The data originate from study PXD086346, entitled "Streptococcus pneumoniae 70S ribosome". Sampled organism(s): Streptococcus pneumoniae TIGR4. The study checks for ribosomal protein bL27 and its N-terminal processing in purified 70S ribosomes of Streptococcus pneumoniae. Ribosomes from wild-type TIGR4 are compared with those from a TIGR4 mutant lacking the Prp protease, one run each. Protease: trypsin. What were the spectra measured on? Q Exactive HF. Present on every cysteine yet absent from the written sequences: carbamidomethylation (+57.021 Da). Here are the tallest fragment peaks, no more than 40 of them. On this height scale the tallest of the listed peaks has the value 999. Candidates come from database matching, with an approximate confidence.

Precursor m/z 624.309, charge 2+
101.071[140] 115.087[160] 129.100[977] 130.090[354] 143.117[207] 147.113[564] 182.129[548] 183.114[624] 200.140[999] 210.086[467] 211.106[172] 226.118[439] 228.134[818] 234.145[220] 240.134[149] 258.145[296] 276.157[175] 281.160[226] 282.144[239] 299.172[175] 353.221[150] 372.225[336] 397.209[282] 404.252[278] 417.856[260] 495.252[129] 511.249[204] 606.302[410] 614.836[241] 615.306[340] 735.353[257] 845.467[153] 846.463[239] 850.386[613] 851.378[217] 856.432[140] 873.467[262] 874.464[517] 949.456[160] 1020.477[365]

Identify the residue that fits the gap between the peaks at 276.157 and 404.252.
The peaks are 128.095 apart, matching lysine (K) with residue mass 128.095.

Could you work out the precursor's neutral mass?
The value is 1246.603 Da, the product of (m/z − 1.00728) and 2.

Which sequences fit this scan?
QVAVDESDKEK
Assignment confidence: 0.99
Alternative assignments: -

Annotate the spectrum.
101.071 is a1+, 147.113 is y1+, 200.140 is a2+, 211.106 is b2-NH3+, 228.134 is b2+, 258.145 is y2-H2O+, 276.157 is y2+, 281.160 is b3-H2O+, 282.144 is b3-NH3+, 299.172 is b3+, 404.252 is y3+, 495.252 is b5-H2O+, 606.302 is y5+, 615.306 is precursor-H2O++, 735.353 is y6+, 850.386 is y7+, 949.456 is y8+, 1020.477 is y9+

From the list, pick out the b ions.
b2 and b3.

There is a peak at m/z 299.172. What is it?
Ion b3+ is the peak at m/z 299.172: the first 3 residues (QVA), charge 1+.

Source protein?
ATP synthase subunit delta (atpH, P0A2Z4), residues 51 to 61.

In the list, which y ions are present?
y1, y2, y3, y5, y6, y7, y8 and y9.